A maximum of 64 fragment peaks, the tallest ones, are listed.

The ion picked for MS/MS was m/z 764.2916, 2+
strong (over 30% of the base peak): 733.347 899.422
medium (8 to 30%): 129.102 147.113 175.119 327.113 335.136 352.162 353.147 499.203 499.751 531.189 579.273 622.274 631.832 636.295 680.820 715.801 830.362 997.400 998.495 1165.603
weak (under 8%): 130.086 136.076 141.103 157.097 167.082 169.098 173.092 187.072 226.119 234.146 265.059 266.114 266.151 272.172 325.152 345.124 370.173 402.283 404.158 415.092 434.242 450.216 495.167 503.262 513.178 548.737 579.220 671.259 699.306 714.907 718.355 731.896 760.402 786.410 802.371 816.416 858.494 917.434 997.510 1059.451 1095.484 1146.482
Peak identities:
  899.422 y8-H3PO4
  733.347 y6
  997.400 y8
  175.119 y1
  622.274 y11-H3PO4++
  531.189 b5
  579.273 y4
  499.203 y8++
  636.295 y5
  353.147 b4-H2O
  327.113 internal PSC[Carbamidomethyl]-H2O
  345.124 internal PSC[Carbamidomethyl]
  1059.451 y9-H3PO4
  1146.482 y10-H3PO4
  266.114 b3-H2O
  802.371 y7-H3PO4
  513.178 b5-H2O
  671.259 y11++
  187.072 b2
  579.220 y9++
  450.216 y8-H3PO4++
  265.059 internal PS[Phospho]
Rank 1: EGPSC[Carbamidomethyl]PS[Phospho]PGPFC[Carbamidomethyl]R, 0.99
Modifications: carbamidomethylation on C5, phosphorylation on S7 and carbamidomethylation on C12 | Molecular formula: C60H91N18O23PS2 | Theoretical neutral mass: 1526.5684 Da | Mass error: +0.2 ppm | Intensity explained: 51% | Stretches of unproven order: E1-G2, P3-S4, P6-S7, P10-C12

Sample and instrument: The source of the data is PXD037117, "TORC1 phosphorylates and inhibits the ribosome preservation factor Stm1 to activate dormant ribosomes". Species in the dataset: Saccharomyces cerevisiae and Homo sapiens. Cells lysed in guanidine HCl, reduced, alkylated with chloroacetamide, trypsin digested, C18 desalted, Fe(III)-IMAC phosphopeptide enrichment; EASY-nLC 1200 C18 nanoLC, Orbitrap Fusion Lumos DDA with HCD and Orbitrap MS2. Sample conditions: extract: phosphopeptides (Fe(III)-IMAC enrichment). The experiment used Orbitrap Fusion Lumos as its mass spectrometer.